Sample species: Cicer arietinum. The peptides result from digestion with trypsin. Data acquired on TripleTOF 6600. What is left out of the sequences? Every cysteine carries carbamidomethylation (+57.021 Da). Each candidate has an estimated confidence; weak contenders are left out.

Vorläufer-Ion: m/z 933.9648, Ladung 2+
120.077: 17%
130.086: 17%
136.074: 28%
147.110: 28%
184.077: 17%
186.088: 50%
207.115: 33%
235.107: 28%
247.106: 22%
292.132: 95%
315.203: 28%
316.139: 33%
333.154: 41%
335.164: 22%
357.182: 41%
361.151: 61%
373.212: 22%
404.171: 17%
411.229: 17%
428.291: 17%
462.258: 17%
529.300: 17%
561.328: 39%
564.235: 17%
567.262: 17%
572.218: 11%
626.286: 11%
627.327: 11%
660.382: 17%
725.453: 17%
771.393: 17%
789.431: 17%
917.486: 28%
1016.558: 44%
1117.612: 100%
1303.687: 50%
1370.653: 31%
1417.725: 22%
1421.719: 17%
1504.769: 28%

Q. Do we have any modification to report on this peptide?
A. Modifications to report: none.

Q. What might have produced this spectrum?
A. YAGASNWTVQEVVESVK
Est. probability: 99%
Competing matches: none

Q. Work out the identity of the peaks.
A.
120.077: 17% ?
130.086: 17% y1-NH3
136.074: 28% immonium Y
147.110: 28% y1
184.077: 17% ?
186.088: 50% ?
207.115: 33% a2
235.107: 28% b2
247.106: 22% ?
292.132: 95% b3
315.203: 28% y3-H2O
316.139: 33% ?
333.154: 41% ?
335.164: 22% ?
357.182: 41% ?
361.151: 61% ?
373.212: 22% ?
404.171: 17% ?
411.229: 17% ?
428.291: 17% ?
462.258: 17% y4
529.300: 17% ?
561.328: 39% y5
564.235: 17% b6
567.262: 17% ?
572.218: 11% ?
626.286: 11% ?
627.327: 11% ?
660.382: 17% y6
725.453: 17% ?
771.393: 17% ?
789.431: 17% y7
917.486: 28% y8
1016.558: 44% y9
1117.612: 100% y10
1303.687: 50% y11
1370.653: 31% ?
1417.725: 22% y12
1421.719: 17% ?
1504.769: 28% y13

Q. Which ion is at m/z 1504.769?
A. m/z 1504.769 represents y13, namely the last 13 residues (SNWTVQEVVESVK), charge 1+.

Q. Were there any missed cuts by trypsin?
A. None were missed.

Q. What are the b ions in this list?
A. b2, b3 and b6.

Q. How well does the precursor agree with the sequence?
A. Taking 933.9652 as the calculated m/z, the error equals -0.5 ppm.